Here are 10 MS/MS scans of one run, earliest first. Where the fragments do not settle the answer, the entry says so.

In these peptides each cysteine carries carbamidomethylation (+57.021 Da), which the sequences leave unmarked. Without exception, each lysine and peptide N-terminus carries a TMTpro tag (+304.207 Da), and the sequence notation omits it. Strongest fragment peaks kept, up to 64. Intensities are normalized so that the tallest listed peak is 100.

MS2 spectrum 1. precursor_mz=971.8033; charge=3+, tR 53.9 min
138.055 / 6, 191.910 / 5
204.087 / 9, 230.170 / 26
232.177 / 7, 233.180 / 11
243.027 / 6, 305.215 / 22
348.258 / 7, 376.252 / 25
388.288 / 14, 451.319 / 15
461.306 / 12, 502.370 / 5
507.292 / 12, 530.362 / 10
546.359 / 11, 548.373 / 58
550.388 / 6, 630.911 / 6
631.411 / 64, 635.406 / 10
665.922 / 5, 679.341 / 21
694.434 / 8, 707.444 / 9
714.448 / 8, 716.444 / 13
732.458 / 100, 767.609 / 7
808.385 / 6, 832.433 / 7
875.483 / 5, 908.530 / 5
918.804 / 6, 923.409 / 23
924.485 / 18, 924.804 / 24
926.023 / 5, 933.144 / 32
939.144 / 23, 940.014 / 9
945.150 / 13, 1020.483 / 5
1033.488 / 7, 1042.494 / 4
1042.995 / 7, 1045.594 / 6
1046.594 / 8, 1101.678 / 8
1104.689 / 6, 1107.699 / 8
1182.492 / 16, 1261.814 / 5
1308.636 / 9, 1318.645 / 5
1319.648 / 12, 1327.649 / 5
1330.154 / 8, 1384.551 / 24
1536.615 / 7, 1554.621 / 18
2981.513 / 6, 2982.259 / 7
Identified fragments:
* 305.215 = tag ion
* 348.258 = a1
* 376.252 = b1
* 451.319 = y1
* 507.292 = b2
* 530.362 = y2-H2O
* 548.373 = y2
* 631.411 = y6²⁺
* 635.406 = y3
* 665.922 = y7-H3PO4²⁺
* 679.341 = b4
* 714.448 = y4-H2O
* 716.444 = y8-H3PO4²⁺
* 732.458 = y4
* 808.385 = b5
* 923.409 = b6
* 939.144 = precursor-H3PO4³⁺
* 1042.494 = b15-H3PO4²⁺
* 1042.995 = b15-H3PO4²⁺ isotope
* 1182.492 = b9
* 1261.814 = y6
* 1384.551 = b11
* 1554.621 = b13-H3PO4
Peptide call: AMGDEDSGDSDTS[Phospho]PKPSPK (0.99)
PTMs: phosphorylation on S13
Protein's organism: Mus musculus
Order taken from the database: G3-D4, S7-D9, S10-D11, T12-S13, P14-K15

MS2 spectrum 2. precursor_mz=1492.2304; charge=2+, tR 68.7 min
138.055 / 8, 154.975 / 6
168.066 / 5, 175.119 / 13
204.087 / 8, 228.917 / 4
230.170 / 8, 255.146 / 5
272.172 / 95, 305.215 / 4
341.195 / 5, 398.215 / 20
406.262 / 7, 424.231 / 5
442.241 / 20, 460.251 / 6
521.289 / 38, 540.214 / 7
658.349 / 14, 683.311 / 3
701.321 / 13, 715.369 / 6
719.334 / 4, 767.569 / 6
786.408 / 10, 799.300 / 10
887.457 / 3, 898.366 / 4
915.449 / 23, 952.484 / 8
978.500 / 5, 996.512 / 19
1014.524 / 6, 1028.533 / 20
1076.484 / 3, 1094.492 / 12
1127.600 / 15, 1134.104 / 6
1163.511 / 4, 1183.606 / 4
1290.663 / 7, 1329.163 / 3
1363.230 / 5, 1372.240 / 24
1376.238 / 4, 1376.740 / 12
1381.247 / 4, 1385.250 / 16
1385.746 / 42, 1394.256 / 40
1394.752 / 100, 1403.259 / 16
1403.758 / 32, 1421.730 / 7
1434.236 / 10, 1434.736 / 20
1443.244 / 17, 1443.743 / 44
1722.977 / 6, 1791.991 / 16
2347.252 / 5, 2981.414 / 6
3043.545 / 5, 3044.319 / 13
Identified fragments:
* 175.119 = y1
* 255.146 = y2-NH3
* 272.172 = y2
* 305.215 = tag ion
* 341.195 = y3-H3PO4
* 406.262 = b1
* 442.241 = y4-H3PO4
* 521.289 = b2
* 540.214 = y4
* 658.349 = b3
* 701.321 = y7-H3PO4
* 715.369 = b4
* 786.408 = b5
* 799.300 = y7
* 887.457 = a6
* 898.366 = y8
* 915.449 = b6
* 996.512 = y10-H3PO4
* 1028.533 = b7
* 1076.484 = y10-H2O
* 1094.492 = y10
* 1127.600 = b8
* 1163.511 = y11-H3PO4
* 1290.663 = b9
* 1443.244 = precursor-H3PO4²⁺
* 1443.743 = precursor-H3PO4²⁺ isotope
* 1722.977 = b10
* 1791.991 = b11-H3PO4
Peptide call: TDHGAEIVYKS[Phospho]PVVSGDTS[Phospho]PR (0.98)
PTMs: phosphorylation on S11 and phosphorylation on S19
Protein's organism: Mus musculus
Order taken from the database: P12-V13, S15-D17, T18-S19

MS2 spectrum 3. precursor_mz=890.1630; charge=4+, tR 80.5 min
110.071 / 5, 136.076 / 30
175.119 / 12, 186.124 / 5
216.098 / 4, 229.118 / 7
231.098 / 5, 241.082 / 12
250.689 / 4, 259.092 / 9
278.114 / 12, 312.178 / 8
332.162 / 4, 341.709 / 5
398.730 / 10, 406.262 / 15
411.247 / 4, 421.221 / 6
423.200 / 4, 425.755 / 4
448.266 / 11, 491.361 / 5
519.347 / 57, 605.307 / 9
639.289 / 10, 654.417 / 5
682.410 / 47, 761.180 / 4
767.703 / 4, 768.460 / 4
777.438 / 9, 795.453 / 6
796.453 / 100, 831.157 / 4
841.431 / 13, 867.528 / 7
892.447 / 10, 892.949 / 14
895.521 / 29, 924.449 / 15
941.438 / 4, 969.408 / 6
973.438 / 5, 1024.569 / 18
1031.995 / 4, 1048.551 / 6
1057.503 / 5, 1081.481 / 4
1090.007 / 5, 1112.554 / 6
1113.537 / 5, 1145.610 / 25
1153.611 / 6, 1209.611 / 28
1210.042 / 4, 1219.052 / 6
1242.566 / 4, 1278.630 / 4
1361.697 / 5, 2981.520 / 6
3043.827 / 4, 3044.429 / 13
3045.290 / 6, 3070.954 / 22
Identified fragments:
* 110.071 = immonium H
* 136.076 = immonium Y
* 175.119 = y1
* 216.098 = int. NT
* 229.118 = int. VE
* 231.098 = int. EE-CO
* 241.082 = int. EE-H2O
* 259.092 = int. EE
* 278.114 = int. YN
* 312.178 = y2
* 406.262 = b1
* 411.247 = y3
* 421.221 = y7²⁺
* 423.200 = int. PSTH
* 519.347 = b2
* 605.307 = y11²⁺
* 654.417 = a3
* 682.410 = b3
* 768.460 = a4
* 777.438 = y7-CH4SO
* 796.453 = b4
* 841.431 = y7
* 867.528 = a5
* 895.521 = b5
* 924.449 = y17-H3PO4²⁺
* 941.438 = y17-CH4SO²⁺
* 973.438 = y17²⁺
* 1024.569 = b6
* 1031.995 = y19-H3PO4²⁺
* 1048.551 = y10-CH4SO
* 1112.554 = y10
* 1145.610 = y11-CH4SO
* 1153.611 = b7
* 1209.611 = y11
* 1278.630 = y12-H3PO4
Peptide call: TLYNVEEEDNTPSTHFS[Phospho]PPSSPSM[Oxidation]VVHR (0.95)
PTMs: phosphorylation on S17 and oxidation on M24
Protein's organism: Mus musculus
Order taken from the database: E8-T11, P12-S17, P19-S21, P22-V25

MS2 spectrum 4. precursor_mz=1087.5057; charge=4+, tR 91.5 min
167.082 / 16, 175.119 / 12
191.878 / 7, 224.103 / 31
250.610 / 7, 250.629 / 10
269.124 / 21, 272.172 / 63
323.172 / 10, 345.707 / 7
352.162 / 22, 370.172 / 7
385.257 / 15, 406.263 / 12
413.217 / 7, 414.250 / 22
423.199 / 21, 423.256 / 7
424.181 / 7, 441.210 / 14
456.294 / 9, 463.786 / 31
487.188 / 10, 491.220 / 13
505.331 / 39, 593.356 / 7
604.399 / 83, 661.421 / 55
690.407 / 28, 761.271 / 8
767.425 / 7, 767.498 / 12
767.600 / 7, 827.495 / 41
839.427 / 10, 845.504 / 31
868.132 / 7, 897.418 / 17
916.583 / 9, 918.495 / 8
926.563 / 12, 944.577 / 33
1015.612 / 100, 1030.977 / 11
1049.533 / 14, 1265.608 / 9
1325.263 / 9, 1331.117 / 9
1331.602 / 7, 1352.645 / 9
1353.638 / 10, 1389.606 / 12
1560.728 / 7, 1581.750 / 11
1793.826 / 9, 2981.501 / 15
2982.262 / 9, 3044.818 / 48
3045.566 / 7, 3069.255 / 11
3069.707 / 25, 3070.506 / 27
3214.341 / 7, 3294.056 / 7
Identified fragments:
* 175.119 = y1
* 269.124 = int. PGN
* 272.172 = y2
* 345.707 = y6²⁺
* 370.172 = int. PGNT
* 385.257 = y3
* 406.263 = b1
* 441.210 = int. PGNTA
* 456.294 = y4
* 505.331 = b2
* 593.356 = y5
* 604.399 = b3
* 661.421 = b4
* 690.407 = y6
* 827.495 = b6-H2O
* 845.504 = b6
* 897.418 = y17²⁺
* 916.583 = a7
* 918.495 = y8
* 926.563 = b7-H2O
* 944.577 = b7
* 1015.612 = b8
* 1030.977 = y20-H3PO4²⁺
* 1049.533 = y9
* 1265.608 = y11
* 1352.645 = y12
* 1353.638 = y12 isotope
* 1581.750 = y15
* 1793.826 = y17
Peptide call: TVVGPSVAPGNTAPS[Phospho]PSSPTS[Phospho]PTPDGTASSEMNNPHAIPR (0.25); or TVVGPSVAPGNTAPSPSS[Phospho]PTS[Phospho]PTPDGTASSEMNNPHAIPR (0.20); or TVVGPSVAPGNTAPS[Phospho]PSSPTSPT[Phospho]PDGTASSEMNNPHAIPR (0.15); or TVVGPSVAPGNTAPSPSS[Phospho]PTSPT[Phospho]PDGTASSEMNNPHAIPR (0.10)
These differ only in where the modification sits.

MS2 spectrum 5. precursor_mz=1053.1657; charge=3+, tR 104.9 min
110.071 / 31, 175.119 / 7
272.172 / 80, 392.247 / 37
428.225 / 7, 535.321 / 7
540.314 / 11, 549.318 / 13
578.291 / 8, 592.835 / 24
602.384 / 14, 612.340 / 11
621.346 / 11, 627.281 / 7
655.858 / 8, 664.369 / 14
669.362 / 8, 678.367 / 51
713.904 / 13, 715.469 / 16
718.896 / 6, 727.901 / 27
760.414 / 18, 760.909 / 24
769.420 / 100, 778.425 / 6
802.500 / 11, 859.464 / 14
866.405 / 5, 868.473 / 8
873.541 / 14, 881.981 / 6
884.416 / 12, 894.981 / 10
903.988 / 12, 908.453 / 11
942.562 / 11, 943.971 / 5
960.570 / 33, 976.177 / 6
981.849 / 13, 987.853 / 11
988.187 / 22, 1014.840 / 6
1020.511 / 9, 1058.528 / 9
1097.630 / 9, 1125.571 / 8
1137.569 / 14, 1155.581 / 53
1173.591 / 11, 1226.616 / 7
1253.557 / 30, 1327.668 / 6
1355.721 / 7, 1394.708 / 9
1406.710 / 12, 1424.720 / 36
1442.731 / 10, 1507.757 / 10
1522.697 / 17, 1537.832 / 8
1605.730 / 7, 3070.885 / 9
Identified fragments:
* 110.071 = immonium H
* 175.119 = y1
* 272.172 = y2
* 392.247 = b1
* 428.225 = y4-H3PO4
* 540.314 = b8-H2O²⁺
* 549.318 = b8²⁺
* 578.291 = y10-H3PO4²⁺
* 592.835 = b9²⁺
* 602.384 = b3
* 612.340 = b10-H2O²⁺
* 621.346 = b10²⁺
* 627.281 = y10²⁺
* 669.362 = b11-H2O²⁺
* 678.367 = b11²⁺
* 715.469 = b4
* 718.896 = b12-H2O²⁺
* 727.901 = b12²⁺
* 769.420 = b13-H3PO4²⁺
* 802.500 = b5
* 868.473 = b15-H3PO4²⁺
* 873.541 = b6
* 903.988 = b16-H3PO4²⁺
* 908.453 = b15-H2O²⁺
* 942.562 = b7-H2O
* 943.971 = b16-H2O²⁺
* 960.570 = b7
* 1020.511 = precursor-H3PO4³⁺
* 1058.528 = y9-H3PO4
* 1097.630 = b8
* 1155.581 = y10-H3PO4
* 1226.616 = y11-H3PO4
* 1253.557 = y10
* 1327.668 = y12-H3PO4
* 1355.721 = b11
* 1424.720 = y13-H3PO4
* 1522.697 = y13
* 1537.832 = b13-H3PO4
* 1605.730 = y14-H3PO4
Peptide call: SPLLSASHSGNVT[Phospho]PTAPPYLQESS[Phospho]PR (0.85); or SPLLSASHSGNVT[Phospho]PTAPPYLQES[Phospho]SPR (0.15)
These differ only in where the modification sits.
PTMs: phosphorylation on T13 and phosphorylation on S24
Protein's organism: Mus musculus
Order taken from the database: P2-L3, P14-A16, P17-S24

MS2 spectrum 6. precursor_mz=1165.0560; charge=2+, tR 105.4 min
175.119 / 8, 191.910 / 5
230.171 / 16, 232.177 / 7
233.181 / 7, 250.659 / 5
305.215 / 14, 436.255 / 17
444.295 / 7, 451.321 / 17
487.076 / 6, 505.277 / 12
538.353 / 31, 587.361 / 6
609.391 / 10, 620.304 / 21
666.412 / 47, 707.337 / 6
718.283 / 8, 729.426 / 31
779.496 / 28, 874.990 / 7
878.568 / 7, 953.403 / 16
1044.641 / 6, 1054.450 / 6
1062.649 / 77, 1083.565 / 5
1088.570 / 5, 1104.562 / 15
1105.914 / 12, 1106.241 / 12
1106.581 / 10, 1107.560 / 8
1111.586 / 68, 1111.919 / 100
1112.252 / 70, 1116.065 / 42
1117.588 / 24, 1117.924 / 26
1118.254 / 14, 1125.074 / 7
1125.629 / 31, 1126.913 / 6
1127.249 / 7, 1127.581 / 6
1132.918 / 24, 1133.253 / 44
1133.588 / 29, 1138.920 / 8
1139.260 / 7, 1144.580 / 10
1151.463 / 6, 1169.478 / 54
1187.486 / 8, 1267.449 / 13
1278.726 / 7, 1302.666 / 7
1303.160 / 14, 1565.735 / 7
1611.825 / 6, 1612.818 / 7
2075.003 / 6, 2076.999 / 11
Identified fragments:
* 305.215 = tag ion
* 436.255 = b1
* 451.321 = y1
* 505.277 = b2-H3PO4
* 538.353 = y2
* 609.391 = y3
* 620.304 = b3-H3PO4
* 666.412 = y4
* 707.337 = b4-H3PO4
* 718.283 = b3
* 779.496 = y5
* 878.568 = y6
* 953.403 = b6-H3PO4
* 1044.641 = y8-H2O
* 1054.450 = b7-H3PO4
* 1062.649 = y8
* 1116.065 = precursor-H3PO4²⁺
* 1169.478 = b8-H3PO4
* 1267.449 = b8
* 1278.726 = y10
* 1611.825 = y13
* 1612.818 = y13 isotope
Peptide call: MS[Phospho]DSMDTDPSVLGASK (0.99)
PTMs: phosphorylation on S2
Protein's organism: Mus musculus
Order taken from the database: S2-D3, S4-D6, T7-D8, P9-S10

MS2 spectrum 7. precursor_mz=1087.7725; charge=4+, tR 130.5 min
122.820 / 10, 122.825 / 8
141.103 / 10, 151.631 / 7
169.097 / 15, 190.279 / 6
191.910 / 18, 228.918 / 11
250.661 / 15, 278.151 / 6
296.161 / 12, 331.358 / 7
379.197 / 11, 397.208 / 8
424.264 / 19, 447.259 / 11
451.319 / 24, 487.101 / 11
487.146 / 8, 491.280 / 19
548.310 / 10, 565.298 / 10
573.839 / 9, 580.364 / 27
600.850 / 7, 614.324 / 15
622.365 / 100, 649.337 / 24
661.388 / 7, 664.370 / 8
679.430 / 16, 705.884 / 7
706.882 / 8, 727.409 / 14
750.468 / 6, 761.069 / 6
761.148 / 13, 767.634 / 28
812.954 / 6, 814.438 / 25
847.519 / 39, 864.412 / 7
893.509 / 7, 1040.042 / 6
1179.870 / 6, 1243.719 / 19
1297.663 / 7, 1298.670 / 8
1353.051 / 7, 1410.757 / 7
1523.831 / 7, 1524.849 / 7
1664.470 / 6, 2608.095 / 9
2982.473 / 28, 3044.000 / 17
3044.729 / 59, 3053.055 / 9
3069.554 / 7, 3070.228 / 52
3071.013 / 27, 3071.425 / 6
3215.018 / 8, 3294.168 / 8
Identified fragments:
* 141.103 = int. PA-CO
* 169.097 = int. PA
* 278.151 = int. PPT-H2O
* 296.161 = int. PPT
* 397.208 = int. PPTT
* 424.264 = y5²⁺
* 451.319 = y1
* 548.310 = b8²⁺
* 565.298 = int. PPTTPA
* 573.839 = y8²⁺
* 580.364 = y2
* 614.324 = b3
* 622.365 = y9²⁺
* 649.337 = b10²⁺
* 679.430 = y3
* 705.884 = b11²⁺
* 727.409 = b4
* 750.468 = y4
* 812.954 = b13²⁺
* 814.438 = b5
* 847.519 = y5
* 1243.719 = y9
* 1297.663 = b10
* 1298.670 = b10 isotope
* 1410.757 = b11
* 1523.831 = b12
Peptide call: GHDLSPLASDILTNTS[Phospho]GSM[Oxidation]DEGDDYLPPTTPAVEK (0.30); or GHDLSPLASDILTNTSGS[Phospho]M[Oxidation]DEGDDYLPPTTPAVEK (0.30); or GHDLSPLASDILTNTSGSM[Oxidation]DEGDDY[Phospho]LPPTTPAVEK (0.15); or GHDLSPLASDILTNT[Phospho]SGSM[Oxidation]DEGDDYLPPTTPAVEK (0.15)
These differ only in where the modification sits.
Protein's organism: Mus musculus

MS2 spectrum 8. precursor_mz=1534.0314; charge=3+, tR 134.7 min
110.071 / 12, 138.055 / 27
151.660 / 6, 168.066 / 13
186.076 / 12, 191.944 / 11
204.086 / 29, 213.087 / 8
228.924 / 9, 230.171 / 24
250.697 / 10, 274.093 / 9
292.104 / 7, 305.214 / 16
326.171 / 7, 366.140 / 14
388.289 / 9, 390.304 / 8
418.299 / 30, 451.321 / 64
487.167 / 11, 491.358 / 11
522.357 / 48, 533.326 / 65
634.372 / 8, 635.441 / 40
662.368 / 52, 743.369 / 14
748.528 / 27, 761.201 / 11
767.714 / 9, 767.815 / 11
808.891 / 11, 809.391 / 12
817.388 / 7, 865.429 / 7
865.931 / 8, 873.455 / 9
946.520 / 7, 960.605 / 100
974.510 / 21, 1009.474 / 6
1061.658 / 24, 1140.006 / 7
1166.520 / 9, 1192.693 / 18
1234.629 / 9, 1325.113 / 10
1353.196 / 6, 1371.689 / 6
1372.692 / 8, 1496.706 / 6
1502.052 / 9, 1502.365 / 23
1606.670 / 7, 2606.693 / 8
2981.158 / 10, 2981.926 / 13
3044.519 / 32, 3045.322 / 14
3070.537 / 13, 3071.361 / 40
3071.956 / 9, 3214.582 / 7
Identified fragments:
* 110.071 = immonium H
* 213.087 = int. PD
* 305.214 = tag ion
* 326.171 = int. PDI
* 390.304 = a1
* 418.299 = b1
* 451.321 = y1
* 522.357 = y2
* 533.326 = b2
* 634.372 = a3
* 635.441 = y3
* 662.368 = b3
* 743.369 = b10²⁺
* 748.528 = y4
* 808.891 = b11²⁺
* 809.391 = b11²⁺ isotope
* 865.429 = b12²⁺
* 865.931 = b12²⁺ isotope
* 946.520 = a6
* 960.605 = y6
* 974.510 = b6
* 1061.658 = y7
* 1166.520 = b18²⁺
* 1234.629 = b8
* 1371.689 = b9
* 1372.692 = b9 isotope
* 1606.670 = y26-NH3²⁺
Peptide call: IDEPNTPYHNMIGDDEDAYSDS[Phospho]EGNEVM[Oxidation]TPDILAK (0.40); or IDEPNTPYHNMIGDDEDAYS[Phospho]DSEGNEVM[Oxidation]TPDILAK (0.35); or IDEPNTPYHNMIGDDEDAY[Phospho]SDSEGNEVM[Oxidation]TPDILAK (0.20)
These differ only in where the modification sits.

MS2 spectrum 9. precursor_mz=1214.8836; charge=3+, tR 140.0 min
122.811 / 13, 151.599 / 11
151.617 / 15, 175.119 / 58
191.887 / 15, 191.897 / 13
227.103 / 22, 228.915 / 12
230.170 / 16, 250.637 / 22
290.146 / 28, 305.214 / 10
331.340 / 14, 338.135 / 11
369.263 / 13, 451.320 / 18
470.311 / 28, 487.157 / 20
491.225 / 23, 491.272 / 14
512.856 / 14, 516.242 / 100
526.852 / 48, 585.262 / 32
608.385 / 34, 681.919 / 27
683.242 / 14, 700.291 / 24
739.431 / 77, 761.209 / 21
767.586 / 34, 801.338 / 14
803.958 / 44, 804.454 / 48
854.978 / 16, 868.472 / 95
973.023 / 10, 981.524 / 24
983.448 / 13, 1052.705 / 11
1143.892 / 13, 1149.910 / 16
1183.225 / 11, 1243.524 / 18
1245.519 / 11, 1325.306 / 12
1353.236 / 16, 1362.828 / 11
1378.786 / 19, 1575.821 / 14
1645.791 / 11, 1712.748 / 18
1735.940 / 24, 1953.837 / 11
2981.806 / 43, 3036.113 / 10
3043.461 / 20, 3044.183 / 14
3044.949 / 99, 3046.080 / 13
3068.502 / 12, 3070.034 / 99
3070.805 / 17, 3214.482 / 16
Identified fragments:
* 175.119 = y1
* 227.103 = int. EP
* 290.146 = y2
* 305.214 = tag ion
* 369.263 = b1²⁺
* 470.311 = b3²⁺
* 516.242 = y4
* 526.852 = b4²⁺
* 585.262 = y5-H3PO4
* 608.385 = b5²⁺
* 681.919 = b6²⁺
* 683.242 = y5
* 700.291 = y6-H3PO4
* 739.431 = b7²⁺
* 801.338 = y7-H3PO4
* 803.958 = b8²⁺
* 804.454 = b8²⁺ isotope
* 868.472 = b9²⁺
* 981.524 = b11²⁺
* 1052.705 = b4
* 1362.828 = b6
* 1735.940 = b9
Peptide call: KTTLYFDEEPELEMES[Phospho]LTDS[Phospho]PEDR (0.98)
PTMs: phosphorylation on S16 and phosphorylation on S20
Protein's organism: Mus musculus
Order taken from the database: P10-E11, L12-D19, P21-E22

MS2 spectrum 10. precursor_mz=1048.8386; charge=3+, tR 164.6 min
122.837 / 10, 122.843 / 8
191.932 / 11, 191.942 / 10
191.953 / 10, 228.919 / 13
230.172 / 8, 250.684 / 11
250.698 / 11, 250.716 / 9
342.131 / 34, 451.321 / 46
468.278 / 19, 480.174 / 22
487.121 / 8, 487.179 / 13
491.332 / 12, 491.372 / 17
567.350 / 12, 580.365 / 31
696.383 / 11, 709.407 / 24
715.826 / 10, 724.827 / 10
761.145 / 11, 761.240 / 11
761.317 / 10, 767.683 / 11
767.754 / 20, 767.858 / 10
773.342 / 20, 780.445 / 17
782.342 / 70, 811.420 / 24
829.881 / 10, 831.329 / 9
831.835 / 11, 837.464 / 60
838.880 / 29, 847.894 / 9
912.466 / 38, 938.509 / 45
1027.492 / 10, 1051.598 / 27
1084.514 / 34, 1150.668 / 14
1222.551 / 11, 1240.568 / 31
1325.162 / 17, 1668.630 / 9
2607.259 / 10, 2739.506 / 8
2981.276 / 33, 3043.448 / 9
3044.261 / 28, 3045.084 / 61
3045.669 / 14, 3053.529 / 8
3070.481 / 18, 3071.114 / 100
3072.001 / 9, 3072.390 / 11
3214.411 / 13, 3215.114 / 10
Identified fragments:
* 342.131 = int. PED
* 451.321 = y1
* 468.278 = b1
* 567.350 = b2
* 580.365 = y2
* 696.383 = b3
* 709.407 = y3
* 780.445 = y4
* 811.420 = b4
* 837.464 = y5
* 912.466 = b5
* 938.509 = y6
* 1027.492 = b6
* 1051.598 = y7
* 1084.514 = b7
* 1150.668 = y8
* 1240.568 = b9-H3PO4
Peptide call: YVEDTDGSS[Phospho]PEDLMAVLTGAEEK (0.80); or YVEDTDGS[Phospho]SPEDLMAVLTGAEEK (0.20)
These differ only in where the modification sits.
Protein's organism: Mus musculus

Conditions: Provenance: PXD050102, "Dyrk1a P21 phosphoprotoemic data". The sample was prepared from Mus musculus. The study characterises knock-in mice carrying a human autism-linked Dyrk1a frameshift mutation (I48K) and tests whether early chronic lithium treatment rescues their phenotypes. Whole-brain phospho-proteomes were compared between wild-type and mutant mice, vehicle- or lithium-treated, at postnatal day 21. Only two fraction runs are deposited, so each run likely holds several conditions. Whole brains snap-frozen, trypsin-digested, fractionated by solid-phase extraction; phosphopeptides enriched by site-specific antibody immunoaffinity (protein A beads); LC-MS/MS on Orbitrap Fusion. Conditions of this sample: material: whole brain; time: postnatal day 21; extract: phosphopeptide immunoaffinity enrichment. The peptides come from proteins digested with trypsin. Acquired on Orbitrap Fusion with HCD.